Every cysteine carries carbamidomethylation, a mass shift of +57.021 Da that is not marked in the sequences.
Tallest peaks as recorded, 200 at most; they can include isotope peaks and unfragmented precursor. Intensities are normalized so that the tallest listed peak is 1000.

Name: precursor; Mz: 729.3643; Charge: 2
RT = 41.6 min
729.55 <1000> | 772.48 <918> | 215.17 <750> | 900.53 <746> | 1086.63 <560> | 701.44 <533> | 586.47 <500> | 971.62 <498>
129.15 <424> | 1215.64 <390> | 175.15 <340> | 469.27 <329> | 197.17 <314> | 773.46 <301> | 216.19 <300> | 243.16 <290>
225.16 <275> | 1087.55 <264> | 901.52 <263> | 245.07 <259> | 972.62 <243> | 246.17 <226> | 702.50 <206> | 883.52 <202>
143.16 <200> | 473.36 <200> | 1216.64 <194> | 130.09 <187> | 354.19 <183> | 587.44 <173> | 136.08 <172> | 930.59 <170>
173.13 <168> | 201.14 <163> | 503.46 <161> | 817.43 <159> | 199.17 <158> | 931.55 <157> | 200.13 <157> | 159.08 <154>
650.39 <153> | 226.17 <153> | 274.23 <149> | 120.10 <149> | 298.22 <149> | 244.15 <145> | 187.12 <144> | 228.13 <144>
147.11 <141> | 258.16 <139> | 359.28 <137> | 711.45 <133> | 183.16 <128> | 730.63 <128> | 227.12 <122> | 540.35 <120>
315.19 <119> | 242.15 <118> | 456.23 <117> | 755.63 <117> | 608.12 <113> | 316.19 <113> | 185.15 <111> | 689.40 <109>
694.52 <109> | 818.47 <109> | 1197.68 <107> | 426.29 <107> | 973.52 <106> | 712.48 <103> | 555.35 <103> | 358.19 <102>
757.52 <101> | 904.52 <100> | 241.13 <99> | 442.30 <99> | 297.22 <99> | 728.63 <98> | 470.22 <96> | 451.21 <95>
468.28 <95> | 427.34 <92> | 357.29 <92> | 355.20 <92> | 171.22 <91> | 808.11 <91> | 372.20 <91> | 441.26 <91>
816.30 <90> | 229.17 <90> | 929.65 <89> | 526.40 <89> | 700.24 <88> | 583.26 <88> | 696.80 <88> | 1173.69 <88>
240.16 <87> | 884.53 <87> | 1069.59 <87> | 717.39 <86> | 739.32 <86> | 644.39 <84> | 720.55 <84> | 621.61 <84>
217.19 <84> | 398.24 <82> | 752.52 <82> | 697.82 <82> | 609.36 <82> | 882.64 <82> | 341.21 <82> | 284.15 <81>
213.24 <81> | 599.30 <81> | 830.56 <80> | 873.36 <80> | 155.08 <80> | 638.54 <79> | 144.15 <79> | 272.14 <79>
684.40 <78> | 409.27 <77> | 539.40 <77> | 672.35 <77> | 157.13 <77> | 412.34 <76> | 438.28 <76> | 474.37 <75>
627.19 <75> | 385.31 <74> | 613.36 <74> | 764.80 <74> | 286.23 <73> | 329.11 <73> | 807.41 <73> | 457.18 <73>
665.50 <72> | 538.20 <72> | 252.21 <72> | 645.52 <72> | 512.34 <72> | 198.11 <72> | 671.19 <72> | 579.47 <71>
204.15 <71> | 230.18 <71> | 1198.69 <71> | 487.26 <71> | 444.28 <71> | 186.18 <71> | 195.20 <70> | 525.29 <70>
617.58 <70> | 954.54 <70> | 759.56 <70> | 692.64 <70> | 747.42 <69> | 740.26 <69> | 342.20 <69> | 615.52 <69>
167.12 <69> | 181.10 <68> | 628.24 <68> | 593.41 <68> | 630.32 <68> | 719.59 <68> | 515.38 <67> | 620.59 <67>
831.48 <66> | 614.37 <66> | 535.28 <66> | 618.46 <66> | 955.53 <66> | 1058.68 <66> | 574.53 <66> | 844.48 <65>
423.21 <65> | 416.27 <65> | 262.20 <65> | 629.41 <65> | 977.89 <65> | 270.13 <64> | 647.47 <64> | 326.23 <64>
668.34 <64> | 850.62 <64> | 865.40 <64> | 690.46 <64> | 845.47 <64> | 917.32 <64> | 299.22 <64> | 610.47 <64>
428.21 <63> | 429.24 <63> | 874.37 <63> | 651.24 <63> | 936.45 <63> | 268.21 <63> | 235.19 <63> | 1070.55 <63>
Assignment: ELEDAQADLNIAR (firm, 99%)
Modified residues: none
Formula: C60H100N18O24
Backbone bonds with an ion: 11 of 12
Measured neutral mass: 1456.714 Da
Order not shown by the fragments: E1-L2
Ion assignments: 772.48: y7 | 215.17: a2 | 900.53: y8 | 1086.63: y10 | 701.44: y6 | 586.47: y5 | 971.62: y9 | 1215.64: y11 | 175.15: y1 | 469.27: b4-H2O | 773.46: y7 13C | 243.16: b2 | 225.16: b2-H2O | 1087.55: y10 13C | 901.52: y8 13C | 972.62: y9 13C | 246.17: y2 | 702.50: y6 13C | 883.52: y8-NH3 | 473.36: y4 | 1216.64: y11 13C | 354.19: b3-H2O | 587.44: y5 13C | 359.28: y3 | 540.35: b5-H2O | 470.22: b4-H2O 13C | 372.20: b3 | 884.53: y8-NH3 13C | 1069.59: y10-NH3 | 739.32: b7-H2O | 720.55: prec-H2O²⁺ | 684.40: y6-NH3 | 157.13: y1-H2O | 474.37: y4 13C | 487.26: b4 | 954.54: y9-NH3 | 668.34: b6-H2O | 1070.55: y10-NH3 13C

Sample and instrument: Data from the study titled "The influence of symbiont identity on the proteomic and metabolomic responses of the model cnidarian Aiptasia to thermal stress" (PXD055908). The sample analysed here came from Exaiptasia diaphana. Conditions of this sample: material: host tissue fraction (symbionts removed). Protein digestion was performed with trypsin. Mass spectrometer: Orbitrap Fusion Lumos. Fragmentation method: HCD. Fragments were measured at unit resolution, so match them within 0.5 m/z.